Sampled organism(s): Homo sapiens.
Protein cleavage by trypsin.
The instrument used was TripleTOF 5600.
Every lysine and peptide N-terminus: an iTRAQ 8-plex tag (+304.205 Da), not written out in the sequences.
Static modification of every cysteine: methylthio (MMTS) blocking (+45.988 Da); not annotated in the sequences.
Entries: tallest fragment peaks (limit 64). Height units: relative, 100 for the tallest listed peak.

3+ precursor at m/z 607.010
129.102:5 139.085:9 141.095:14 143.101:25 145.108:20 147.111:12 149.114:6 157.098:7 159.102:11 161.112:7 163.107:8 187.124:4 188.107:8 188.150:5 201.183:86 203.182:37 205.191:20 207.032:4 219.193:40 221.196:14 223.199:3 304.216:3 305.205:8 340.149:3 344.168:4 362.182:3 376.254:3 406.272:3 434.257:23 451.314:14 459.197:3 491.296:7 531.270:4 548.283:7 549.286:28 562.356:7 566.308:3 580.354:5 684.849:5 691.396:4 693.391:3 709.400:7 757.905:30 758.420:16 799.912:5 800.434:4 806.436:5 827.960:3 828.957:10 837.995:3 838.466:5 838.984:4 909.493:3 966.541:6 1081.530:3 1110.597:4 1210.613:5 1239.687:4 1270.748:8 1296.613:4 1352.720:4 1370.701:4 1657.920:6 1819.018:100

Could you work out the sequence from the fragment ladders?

With a charge of 3+, the precursor at m/z 607.010 amounts to 1818.008 Da as a neutral molecule.

y-ion series, C-terminus onward, starting at 19.018 (water plus a proton):
y1 451.314: +432.296 = K(+304.21)
y2 580.354: +129.040 = E
y3 709.400: +129.046 = E
y5 1270.748: +561.348 = maybe E + K(+304.21); order not shown
From the final y ion to the whole peptide (MH+): 548.27 = maybe D + E, after taking off the terminal +304.21; order not shown

With a proton (1.007) as the starting point, the b ladder from the N-terminus reads:
b1 434.257: +433.250 = E with the terminal +304.21
b2 549.286: +115.029 = D
b ion 1239.687: +690.401 = residues left unassigned
From the last b ion to the whole peptide (MH+ - H2O): 561.32 = residues left unassigned

Putting the steps together: ED[gap 561.348]EEK. This is not a full sequence.

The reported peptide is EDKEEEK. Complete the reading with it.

Gap 561.348 -> K[iTRAQ8plex]E (561.343)
The whole peptide comes to 1818.014 Da, against 1818.008 measured.

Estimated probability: 99%
Peaks accounted for: 434.257 is b1+, 451.314 is y1+, 491.296 is b3++, 531.270 is b2-H2O+, 549.286 is b2+, 562.356 is y2-H2O+, 580.354 is y2+, 684.849 is b6++, 691.396 is y3-H2O+, 693.391 is y6++, 709.400 is y3+, 1239.687 is b5+, 1270.748 is y5+, 1819.018 is p+